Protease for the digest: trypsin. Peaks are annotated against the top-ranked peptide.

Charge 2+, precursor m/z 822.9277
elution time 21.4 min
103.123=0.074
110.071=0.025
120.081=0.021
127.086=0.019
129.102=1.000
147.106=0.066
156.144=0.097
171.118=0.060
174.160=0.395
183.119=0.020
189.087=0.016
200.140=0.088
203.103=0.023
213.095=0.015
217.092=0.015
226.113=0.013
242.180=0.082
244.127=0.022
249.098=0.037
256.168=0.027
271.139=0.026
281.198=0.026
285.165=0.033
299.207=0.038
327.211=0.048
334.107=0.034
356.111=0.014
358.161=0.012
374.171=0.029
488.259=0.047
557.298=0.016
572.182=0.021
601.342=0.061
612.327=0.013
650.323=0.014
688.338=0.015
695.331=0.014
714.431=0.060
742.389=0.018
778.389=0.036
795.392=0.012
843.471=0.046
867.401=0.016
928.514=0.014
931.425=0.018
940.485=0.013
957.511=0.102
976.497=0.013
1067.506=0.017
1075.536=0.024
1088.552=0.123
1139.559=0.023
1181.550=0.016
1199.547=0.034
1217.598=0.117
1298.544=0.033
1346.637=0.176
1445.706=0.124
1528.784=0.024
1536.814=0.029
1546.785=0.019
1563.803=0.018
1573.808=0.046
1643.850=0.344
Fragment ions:
y4	488.259
y5	601.342
y6	714.431
y7	843.471
y8	957.511
y9	1088.552
y10	1217.598
y11	1346.637
y12	1445.706
y13	1573.808
b2	200.140
b3	299.207
b5	557.298
b6	688.338
b8	931.425
y8-NH3	940.485
y13-H2O++	778.389
b3-H2O	281.198
internal-VEE	358.161
Ranked matches: {"AKVEEMNEIINQAR": 0.90}
Molecular formula: C68H117N21O24S
Monoisotopic mass: 1643.8301 Da
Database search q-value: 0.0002
Stretches of unproven order: N11-R14